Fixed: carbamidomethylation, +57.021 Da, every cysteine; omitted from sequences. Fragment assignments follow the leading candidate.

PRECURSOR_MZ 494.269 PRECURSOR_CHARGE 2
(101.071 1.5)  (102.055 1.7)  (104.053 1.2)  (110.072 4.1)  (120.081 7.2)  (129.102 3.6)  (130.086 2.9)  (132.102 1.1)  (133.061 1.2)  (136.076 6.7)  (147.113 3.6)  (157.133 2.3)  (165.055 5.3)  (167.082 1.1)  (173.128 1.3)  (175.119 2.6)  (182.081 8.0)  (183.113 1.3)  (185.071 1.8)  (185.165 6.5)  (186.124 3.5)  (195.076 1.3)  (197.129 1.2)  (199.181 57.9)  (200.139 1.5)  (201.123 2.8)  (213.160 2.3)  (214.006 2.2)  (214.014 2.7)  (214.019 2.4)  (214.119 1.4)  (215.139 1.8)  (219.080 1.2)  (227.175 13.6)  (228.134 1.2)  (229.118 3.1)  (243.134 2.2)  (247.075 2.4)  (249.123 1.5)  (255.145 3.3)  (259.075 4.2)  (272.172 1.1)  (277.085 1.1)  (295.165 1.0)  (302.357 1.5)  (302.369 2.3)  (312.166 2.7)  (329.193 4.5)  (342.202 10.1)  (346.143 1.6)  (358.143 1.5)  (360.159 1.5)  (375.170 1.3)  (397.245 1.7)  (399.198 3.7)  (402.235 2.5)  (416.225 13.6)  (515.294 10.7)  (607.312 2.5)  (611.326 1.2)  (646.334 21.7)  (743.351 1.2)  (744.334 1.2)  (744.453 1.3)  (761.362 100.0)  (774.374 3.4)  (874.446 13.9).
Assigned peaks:
mz,ion
104.053,M immonium
175.119,y1
199.181,a2
201.123,ID-CO internal
219.080,DM-CO internal
227.175,b2
229.118,ID internal
247.075,DM internal
255.145,y2-NH3
272.172,y2
312.166,y3-NH3
329.193,y3
342.202,b3
346.143,DMV internal
360.159,IDM internal
375.170,MVSG internal
399.198,y4-NH3
416.225,y4
515.294,y5
646.334,y6
743.351,y7-H2O
744.334,y7-NH3
761.362,y7
874.446,y8
Suggested sequence: IIDMVSGPR
Est. probability: 99%
Modifications: none; Formula: C42H74N12O13S; Monoisotopic mass: 986.5219 Da; Matched intensity: 71%; Cleavages seen: 8 of 8; Observed mass: 986.523 Da; Stretches of unproven order: none

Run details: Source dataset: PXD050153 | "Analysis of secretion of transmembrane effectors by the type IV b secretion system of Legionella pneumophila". Species of origin: Legionella pneumophila. The enzyme used for digestion was trypsin. Acquisition: HCD on Q Exactive.